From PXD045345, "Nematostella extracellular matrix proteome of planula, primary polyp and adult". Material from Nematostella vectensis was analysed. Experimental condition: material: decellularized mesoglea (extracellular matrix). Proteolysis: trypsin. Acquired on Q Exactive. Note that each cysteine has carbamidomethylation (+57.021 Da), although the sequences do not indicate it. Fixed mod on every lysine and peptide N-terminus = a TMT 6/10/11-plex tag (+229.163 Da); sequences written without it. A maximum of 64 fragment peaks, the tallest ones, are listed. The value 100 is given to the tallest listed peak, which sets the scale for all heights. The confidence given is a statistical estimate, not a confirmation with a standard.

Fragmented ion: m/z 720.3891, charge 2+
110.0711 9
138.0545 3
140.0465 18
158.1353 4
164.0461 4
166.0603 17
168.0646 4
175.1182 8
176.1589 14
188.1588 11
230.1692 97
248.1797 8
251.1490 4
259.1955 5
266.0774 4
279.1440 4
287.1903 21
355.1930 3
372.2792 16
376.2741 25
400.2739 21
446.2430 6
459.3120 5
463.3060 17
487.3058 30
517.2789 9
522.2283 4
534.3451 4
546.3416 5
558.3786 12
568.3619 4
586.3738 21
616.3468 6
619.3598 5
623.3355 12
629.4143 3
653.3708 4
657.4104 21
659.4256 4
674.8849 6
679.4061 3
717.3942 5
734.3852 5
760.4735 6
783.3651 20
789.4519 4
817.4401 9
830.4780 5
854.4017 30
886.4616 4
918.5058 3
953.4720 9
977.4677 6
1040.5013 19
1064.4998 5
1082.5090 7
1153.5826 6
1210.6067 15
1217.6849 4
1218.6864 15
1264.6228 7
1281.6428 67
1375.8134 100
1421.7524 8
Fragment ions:
| m/z | ion |
|---|---|
| 376.2741 | y_1 +K |
| 463.3060 | y_2 +S |
| 623.3355 | y_3 +C |
| 783.3651 | y_4 +C |
| 854.4017 | y_5 +A |
| 953.4720 | y_6 +V |
| 1040.5013 | y_7 +S |
| 1153.5826 | y_8 +L |
| 287.1903 | b_1 +G |
| 400.2739 | b_2 +L |
| 487.3058 | b_3 +S |
| 586.3738 | b_4 +V |
| 657.4104 | b_5 +A |
| 817.4401 | b_6 +C |
| 977.4677 | b_7 +C |
| 1064.4998 | b_8 +S |
| 568.3619 | b_4-H2O |
| 259.1955 | a_1 |
| 372.2792 | a_2 |
| 459.3120 | a_3 |
| 558.3786 | a_4 |
| 629.4143 | a_5 |
| 230.1692 | tag ion |
ID: GLSVACCSK
How sure: firm
Modifications: only the fixed ones | Calculated monoisotopic mass: 1438.7678 Da | Error: -2.9 ppm | Explained intensity: 49% | Protein match: Deleted in malignant brain tumors 1 protein-like (NEMVEDRAFT_v1g199744, A7RNK2) | Observed mass: 1438.764 Da | Residues whose order the peaks leave open: none